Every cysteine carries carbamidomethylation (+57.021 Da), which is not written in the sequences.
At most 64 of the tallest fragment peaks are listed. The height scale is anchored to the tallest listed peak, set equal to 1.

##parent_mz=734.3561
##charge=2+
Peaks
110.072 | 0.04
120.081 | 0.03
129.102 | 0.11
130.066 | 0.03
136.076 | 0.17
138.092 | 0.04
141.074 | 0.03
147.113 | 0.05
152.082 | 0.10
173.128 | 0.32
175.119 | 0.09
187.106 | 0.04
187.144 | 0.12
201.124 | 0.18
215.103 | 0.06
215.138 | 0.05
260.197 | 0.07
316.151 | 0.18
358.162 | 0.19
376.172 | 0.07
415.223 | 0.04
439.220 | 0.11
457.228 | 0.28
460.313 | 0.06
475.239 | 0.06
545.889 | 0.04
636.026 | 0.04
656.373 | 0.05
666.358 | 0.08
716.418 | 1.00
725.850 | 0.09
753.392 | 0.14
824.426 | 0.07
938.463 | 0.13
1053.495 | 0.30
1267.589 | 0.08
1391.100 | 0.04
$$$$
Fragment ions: a2 173.128, y9 1053.495, b2 201.124, b3 316.151, immonium Y 136.076, y6 753.392, y8 938.463, parent-NH3++ 725.850, y1 175.119, y11 1267.589, y5 666.358, y7 824.426, internal-DV 215.103, b4 415.223, internal-DV-CO 187.106
Interpretation: SIDVDNASYTNIR
P(correct): 99%
Mods: none; Molecular formula: C61H98N18O24; Theoretical neutral mass: 1466.7001 Da; Backbone bonds with an ion: 8 of 12; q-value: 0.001; Observed mass: 1466.698 Da; Termini: one end was not made by the enzyme

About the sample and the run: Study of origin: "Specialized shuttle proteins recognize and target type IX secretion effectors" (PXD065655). The analysed material came from Flavobacterium johnsoniae. Protein digestion was performed with trypsin. Spectra were acquired on Q Exactive Plus. Where isotope peaks gave a fragment's charge, it was converted to its singly charged m/z.